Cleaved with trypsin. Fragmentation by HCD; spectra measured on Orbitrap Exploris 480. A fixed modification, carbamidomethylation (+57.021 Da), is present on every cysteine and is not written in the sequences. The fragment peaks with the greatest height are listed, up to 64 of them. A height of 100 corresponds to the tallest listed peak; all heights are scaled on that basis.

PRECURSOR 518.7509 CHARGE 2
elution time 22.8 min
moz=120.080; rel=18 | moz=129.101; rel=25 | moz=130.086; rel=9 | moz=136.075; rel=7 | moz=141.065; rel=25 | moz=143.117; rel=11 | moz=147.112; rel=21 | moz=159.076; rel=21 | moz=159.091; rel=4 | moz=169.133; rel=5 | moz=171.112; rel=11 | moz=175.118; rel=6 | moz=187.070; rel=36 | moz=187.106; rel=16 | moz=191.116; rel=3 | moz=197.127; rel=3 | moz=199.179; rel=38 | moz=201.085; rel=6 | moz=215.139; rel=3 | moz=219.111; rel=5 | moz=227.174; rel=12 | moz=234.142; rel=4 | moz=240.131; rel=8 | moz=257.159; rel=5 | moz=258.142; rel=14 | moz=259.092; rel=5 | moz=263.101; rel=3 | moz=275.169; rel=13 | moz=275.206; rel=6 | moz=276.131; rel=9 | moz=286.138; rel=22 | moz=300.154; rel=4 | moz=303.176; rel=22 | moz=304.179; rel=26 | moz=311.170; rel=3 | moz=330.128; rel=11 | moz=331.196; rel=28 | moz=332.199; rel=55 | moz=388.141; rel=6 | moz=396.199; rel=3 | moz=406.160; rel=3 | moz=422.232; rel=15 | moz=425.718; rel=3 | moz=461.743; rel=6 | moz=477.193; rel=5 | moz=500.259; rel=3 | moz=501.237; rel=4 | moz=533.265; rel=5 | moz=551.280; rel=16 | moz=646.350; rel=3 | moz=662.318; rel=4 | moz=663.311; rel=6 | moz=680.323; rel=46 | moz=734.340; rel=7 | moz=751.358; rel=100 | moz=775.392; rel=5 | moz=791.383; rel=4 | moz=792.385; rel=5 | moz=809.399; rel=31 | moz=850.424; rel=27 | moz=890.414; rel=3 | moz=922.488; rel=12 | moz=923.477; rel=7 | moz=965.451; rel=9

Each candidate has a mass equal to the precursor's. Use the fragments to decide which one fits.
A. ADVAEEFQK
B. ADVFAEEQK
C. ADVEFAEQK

Option A. The b and y ion matches total 11 for A, 9 for B and 8 for C.

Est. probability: 99%
Ions assigned:
147.112: y1+
275.169: y2+
422.232: y3+
551.280: y4+
680.323: y5+
751.358: y6+
850.424: y7+
425.718: y7++
965.451: y8+
187.070: b2+
286.138: b3+
129.101: y1-H2O+
130.086: y1-NH3+
257.159: y2-H2O+
533.265: y4-H2O+
662.318: y5-H2O+
734.340: y6-NH3+
159.076: a2+
258.142: a3+
143.117: internal VA-CO
171.112: internal VA
201.085: internal AE
259.092: internal EE
276.131: internal FQ
300.154: internal VAE
330.128: internal AEE
406.160: internal EEF
477.193: internal AEEF
120.080: immonium F